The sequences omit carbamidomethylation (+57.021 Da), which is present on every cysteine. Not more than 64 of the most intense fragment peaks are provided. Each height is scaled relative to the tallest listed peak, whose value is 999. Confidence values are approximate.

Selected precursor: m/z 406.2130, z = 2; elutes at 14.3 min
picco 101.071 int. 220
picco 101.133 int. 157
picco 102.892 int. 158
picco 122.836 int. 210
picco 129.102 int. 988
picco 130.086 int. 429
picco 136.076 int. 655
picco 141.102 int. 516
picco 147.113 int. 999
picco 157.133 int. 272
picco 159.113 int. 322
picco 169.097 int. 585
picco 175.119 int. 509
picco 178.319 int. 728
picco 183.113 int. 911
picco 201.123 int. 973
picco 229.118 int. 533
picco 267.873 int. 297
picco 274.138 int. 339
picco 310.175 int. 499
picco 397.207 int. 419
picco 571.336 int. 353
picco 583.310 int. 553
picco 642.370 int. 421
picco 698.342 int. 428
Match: LDSVSYK - 98%
Modifications: none | Formula: C36H58N8O13 | Monoisotopic mass: 810.4123 Da | Mass error: -1.1 ppm | Backbone bonds with an ion: 5 of 6 | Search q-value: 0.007 | Neutral mass: 810.411 Da | Order not shown by the fragments: S3-V4
Annotated peaks:
picco 101.071 int. 220 = ?
picco 101.133 int. 157 = ?
picco 102.892 int. 158 = ?
picco 122.836 int. 210 = ?
picco 129.102 int. 988 = y1-H2O
picco 130.086 int. 429 = y1-NH3
picco 136.076 int. 655 = imm(Y)
picco 141.102 int. 516 = ?
picco 147.113 int. 999 = y1
picco 157.133 int. 272 = ?
picco 159.113 int. 322 = ?
picco 169.097 int. 585 = ?
picco 175.119 int. 509 = ?
picco 178.319 int. 728 = ?
picco 183.113 int. 911 = ?
picco 201.123 int. 973 = a2
picco 229.118 int. 533 = b2
picco 267.873 int. 297 = ?
picco 274.138 int. 339 = internal SVS
picco 310.175 int. 499 = y2
picco 397.207 int. 419 = y3
picco 571.336 int. 353 = ?
picco 583.310 int. 553 = y5
picco 642.370 int. 421 = ?
picco 698.342 int. 428 = y6

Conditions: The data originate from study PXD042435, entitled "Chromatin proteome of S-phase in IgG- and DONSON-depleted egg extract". Origin (species): Xenopus laevis. Conditions of this sample: material: egg extract replicating chromatin; fraction: band 06. The peptides come from proteins digested with trypsin. Instrument = Orbitrap Fusion Lumos.